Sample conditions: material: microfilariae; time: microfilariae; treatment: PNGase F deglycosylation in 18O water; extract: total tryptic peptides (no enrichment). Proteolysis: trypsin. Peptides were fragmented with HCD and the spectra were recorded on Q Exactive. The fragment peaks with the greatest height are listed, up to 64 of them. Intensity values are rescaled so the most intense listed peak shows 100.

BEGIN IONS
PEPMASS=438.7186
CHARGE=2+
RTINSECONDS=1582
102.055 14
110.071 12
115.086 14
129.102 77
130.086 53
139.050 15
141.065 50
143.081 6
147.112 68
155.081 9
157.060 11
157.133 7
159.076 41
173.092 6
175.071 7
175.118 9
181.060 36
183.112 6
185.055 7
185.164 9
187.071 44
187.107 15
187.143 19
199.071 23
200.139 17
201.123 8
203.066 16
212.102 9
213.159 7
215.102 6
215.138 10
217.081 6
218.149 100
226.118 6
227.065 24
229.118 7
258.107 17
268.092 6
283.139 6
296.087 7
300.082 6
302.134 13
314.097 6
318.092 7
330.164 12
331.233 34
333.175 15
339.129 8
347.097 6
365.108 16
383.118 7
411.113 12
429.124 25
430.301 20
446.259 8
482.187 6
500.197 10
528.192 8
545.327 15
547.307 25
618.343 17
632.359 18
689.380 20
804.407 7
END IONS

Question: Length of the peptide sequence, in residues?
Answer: A total of 8 residues.

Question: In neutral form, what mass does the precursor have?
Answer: With 1.00728 as the proton mass, (m/z − 1.00728) × 2 = 875.423 Da.

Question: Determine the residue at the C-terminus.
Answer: Lysine, written K.

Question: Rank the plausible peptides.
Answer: EDSDVIAK - very high, 99%

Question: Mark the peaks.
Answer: 147.112 y(1), 218.149 y(2), 331.233 y(3), 430.301 y(4), 545.327 y(5), 632.359 y(6), 129.102 y(1)-18, 130.086 y(1)-17, 200.139 y(2)-18, 201.123 y(2)-17, 227.065 b(2)-18, 314.097 b(3)-18, 429.124 b(4)-18, 528.192 b(5)-18, 102.055 a(1), 217.081 a(2), 300.082 internal-DSD-18, 302.134 internal-SDV, 318.092 internal-DSD

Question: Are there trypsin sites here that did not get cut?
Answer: There are none.